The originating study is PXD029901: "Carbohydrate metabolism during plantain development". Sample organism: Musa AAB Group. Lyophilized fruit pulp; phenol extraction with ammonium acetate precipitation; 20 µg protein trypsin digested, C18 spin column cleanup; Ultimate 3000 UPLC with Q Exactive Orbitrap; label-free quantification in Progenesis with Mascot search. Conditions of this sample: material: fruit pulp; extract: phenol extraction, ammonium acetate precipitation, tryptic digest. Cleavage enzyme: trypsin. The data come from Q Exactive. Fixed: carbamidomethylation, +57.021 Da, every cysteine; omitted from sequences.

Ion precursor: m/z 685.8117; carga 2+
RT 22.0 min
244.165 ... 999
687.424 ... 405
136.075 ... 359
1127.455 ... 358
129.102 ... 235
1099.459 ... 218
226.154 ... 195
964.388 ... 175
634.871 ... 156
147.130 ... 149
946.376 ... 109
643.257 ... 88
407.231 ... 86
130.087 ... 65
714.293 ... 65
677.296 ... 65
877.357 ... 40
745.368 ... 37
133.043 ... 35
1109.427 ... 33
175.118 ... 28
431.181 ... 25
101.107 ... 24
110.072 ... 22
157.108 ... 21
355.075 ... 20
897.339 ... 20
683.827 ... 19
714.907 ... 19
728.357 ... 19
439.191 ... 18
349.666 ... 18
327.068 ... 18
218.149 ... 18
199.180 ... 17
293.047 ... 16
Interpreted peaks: y_2 +PK at 244.165, y_3 +Y at 407.231, y_6 +AYS at 728.357, b_3 +RNC at 431.181, b_5 +PD at 643.257, b_6 +A at 714.293, b_7 +Y at 877.357, b_8 +S at 964.388, b_9 +Y at 1127.455, y_1-H2O at 129.102, y_1-NH3 at 130.087, y_2-H2O at 226.154, b_8-H2O at 946.376, b_9-H2O at 1109.427, a_9 at 1099.459, precursor-NH3++ at 677.296, immonium K at 101.107, immonium C(cam) at 133.043, immonium Y at 136.075
Suggested sequence: RNCPDAYSYPK, 99%
Modifications: only the fixed ones
Calculated monoisotopic mass: 1369.6085 Da
Backbone bonds with an ion: 6 of 10
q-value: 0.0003
Measured neutral mass: 1369.609 Da
Order not shown by the fragments: R1-C3, P4-D5, P10-K11